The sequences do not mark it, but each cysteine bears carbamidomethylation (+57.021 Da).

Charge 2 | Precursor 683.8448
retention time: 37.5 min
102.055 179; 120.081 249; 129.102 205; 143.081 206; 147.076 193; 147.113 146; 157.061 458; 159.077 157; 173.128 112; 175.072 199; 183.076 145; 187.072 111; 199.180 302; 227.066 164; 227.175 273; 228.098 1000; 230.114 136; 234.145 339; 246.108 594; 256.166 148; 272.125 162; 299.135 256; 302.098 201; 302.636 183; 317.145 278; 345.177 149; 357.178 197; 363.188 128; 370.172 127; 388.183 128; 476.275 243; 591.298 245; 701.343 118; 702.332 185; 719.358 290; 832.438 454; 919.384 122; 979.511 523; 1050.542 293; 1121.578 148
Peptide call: SSAAAFLQDLESK (very high, 99%)
Elemental formula: C59H95N15O22 | Calculated monoisotopic mass: 1365.6776 Da | Precursor error: -1.9 ppm | Matched intensity: 80% | Cleavages seen: 11 of 12 | From protein: Actin modulator protein (EmuJ_000882500, A0A068Y8T5) | Organism: Echinococcus multilocularis
Identified fragments:
Imm-E: 102.055
Imm-F: 120.081
y1-H2O: 129.102
AA internal: 143.081
a2: 147.076
y1: 147.113
b2-H2O: 157.061
SA internal: 159.077
b2: 175.072
b3-H2O: 228.098
SAA internal: 230.114
y2: 234.145
b3: 246.108
b4-H2O: 299.135
b4: 317.145
y3-H2O: 345.177
LQD internal: 357.178
y3: 363.188
b5-H2O: 370.172
b5: 388.183
y4: 476.275
y5: 591.298
y6-H2O: 701.343
y6-NH3: 702.332
y6: 719.358
y7: 832.438
y8: 979.511
y9: 1050.542
y10: 1121.578

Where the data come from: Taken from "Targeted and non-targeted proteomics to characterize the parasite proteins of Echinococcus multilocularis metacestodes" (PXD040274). The sample is from Echinococcus multilocularis. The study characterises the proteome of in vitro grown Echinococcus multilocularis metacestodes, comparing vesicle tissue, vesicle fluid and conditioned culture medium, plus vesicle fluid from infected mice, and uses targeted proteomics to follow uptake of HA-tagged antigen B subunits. Recorded for this sample: material: metacestode vesicle tissue; method: nanoLC C18, Q Exactive, data-dependent label-free. Proteins were subjected to digestion with trypsin. Fragmentation = HCD.